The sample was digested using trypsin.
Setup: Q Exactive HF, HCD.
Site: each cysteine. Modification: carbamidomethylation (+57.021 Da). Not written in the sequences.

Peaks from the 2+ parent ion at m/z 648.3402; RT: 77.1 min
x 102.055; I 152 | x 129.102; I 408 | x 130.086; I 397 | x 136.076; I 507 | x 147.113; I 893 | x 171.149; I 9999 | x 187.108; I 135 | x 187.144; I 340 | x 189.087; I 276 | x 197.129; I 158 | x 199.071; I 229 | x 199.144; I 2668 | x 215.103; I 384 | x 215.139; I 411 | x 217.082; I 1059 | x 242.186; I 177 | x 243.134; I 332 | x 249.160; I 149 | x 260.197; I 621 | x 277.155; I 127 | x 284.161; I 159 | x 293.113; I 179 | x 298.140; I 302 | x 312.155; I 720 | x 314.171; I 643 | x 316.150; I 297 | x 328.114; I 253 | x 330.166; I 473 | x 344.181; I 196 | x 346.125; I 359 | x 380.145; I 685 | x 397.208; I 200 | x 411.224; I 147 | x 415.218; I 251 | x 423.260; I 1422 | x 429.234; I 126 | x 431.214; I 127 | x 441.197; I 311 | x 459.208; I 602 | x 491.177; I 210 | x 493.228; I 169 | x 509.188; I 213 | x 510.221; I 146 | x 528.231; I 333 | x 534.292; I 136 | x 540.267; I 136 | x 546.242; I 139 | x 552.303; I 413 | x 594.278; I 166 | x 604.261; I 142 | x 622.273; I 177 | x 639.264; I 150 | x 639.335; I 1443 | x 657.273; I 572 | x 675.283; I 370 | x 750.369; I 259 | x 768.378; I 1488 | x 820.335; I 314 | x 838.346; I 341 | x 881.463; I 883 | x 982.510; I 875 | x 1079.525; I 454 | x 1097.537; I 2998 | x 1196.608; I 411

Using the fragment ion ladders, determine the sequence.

A precursor at m/z 648.3402 with charge 2+ means a neutral mass of 1294.666 Da.

y series | from C-terminus | start H2O + H+ (19.018):
y1 147.113: +128.095 = K
y2 260.197: +113.084 = L/I
y3 423.260: +163.063 = Y
y4 552.303: +129.043 = E
y5 639.335: +87.032 = S
y6 768.378: +129.043 = E
y7 881.463: +113.085 = L/I
y8 982.510: +101.047 = T
y9 1097.537: +115.027 = D
y10 1196.608: +99.071 = V
Last y -> MH+ (whole peptide): 99.07 = V

b series, read from the N-terminus, beginning at a proton (1.007):
b2 199.144: +198.137 = tentatively V + V
b3 314.171: +115.027 = D
b4 415.218: +101.047 = T

Matched to VVDTLESEYLK, 1294.666 Da calc. Caveat: nothing in these steps tells L from I.

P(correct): 99%
What each peak is: 171.149 a2; 1097.537 y9; 199.144 b2; 768.378 y6; 639.335 y5; 423.260 y3; 217.082 internal DT; 147.113 y1; 881.463 y7; 982.510 y8; 312.155 internal DTL-H2O; 380.145 internal SEY; 314.171 b3; 260.197 y2; 459.208 internal DTLE; 136.076 immonium Y; 330.166 internal DTL; 1079.525 y9-H2O; 552.303 y4; 1196.608 y10; 215.139 internal TL; 129.102 y1-H2O; 130.086 y1-NH3; 215.103 internal VD; 346.125 internal ESE; 187.144 internal TL-CO; 243.134 internal LE; 298.140 internal VDT-H2O; 316.150 internal VDT; 189.087 internal DT-CO; 750.369 y6-H2O; 328.114 internal ESE-H2O; 415.218 b4; 199.071 internal DT-H2O; 509.188 internal ESEY; 397.208 b4-H2O; 344.181 internal TLE; 293.113 internal EY; 242.186 y2-H2O; 493.228 internal SEYL; 197.129 internal TL-H2O; 102.055 immonium E; 249.160 internal YL-CO; 540.267 y9-H2O^2+; 534.292 y4-H2O; 187.108 internal VD-CO; 277.155 internal YL; 431.214 internal TLES; 429.234 internal VDTL